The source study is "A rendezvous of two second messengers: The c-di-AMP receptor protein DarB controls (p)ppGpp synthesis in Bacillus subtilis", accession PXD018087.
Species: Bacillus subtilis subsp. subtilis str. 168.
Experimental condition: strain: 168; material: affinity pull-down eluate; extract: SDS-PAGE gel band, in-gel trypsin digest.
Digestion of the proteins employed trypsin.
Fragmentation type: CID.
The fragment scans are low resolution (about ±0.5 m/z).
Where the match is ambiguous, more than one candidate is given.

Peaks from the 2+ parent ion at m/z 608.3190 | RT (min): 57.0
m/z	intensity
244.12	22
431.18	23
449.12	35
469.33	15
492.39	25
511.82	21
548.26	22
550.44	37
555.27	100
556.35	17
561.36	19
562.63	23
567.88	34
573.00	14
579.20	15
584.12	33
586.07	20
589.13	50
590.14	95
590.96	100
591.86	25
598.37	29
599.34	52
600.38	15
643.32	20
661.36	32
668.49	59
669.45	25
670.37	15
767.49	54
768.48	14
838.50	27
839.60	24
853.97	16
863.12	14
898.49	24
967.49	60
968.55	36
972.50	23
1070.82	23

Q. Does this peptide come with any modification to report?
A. Yes: oxidation on M2.

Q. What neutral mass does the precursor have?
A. 1214.623 Da, i.e. (m/z − 1.00728) × 2.

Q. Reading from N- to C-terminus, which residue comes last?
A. That is lysine (K).

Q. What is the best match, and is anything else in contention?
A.
1. TM[Oxidation]EAVLPDVPK, probability 0.99

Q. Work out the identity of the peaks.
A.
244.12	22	y2
431.18	23	b4-18
449.12	35	b4
469.33	15	?
492.39	25	?
511.82	21	?
548.26	22	b5
550.44	37	?
555.27	100	y5
556.35	17	y5 13C
561.36	19	?
562.63	23	?
567.88	34	?
573.00	14	?
579.20	15	?
584.12	33	?
586.07	20	?
589.13	50	?
590.14	95	?
590.96	100	?
591.86	25	?
598.37	29	?
599.34	52	p-18^2
600.38	15	?
643.32	20	b6-18
661.36	32	b6
668.49	59	y6
669.45	25	y6 13C
670.37	15	?
767.49	54	y7
768.48	14	y7 13C
838.50	27	y8
839.60	24	?
853.97	16	?
863.12	14	?
898.49	24	?
967.49	60	y9
968.55	36	y9 13C
972.50	23	b9
1070.82	23	?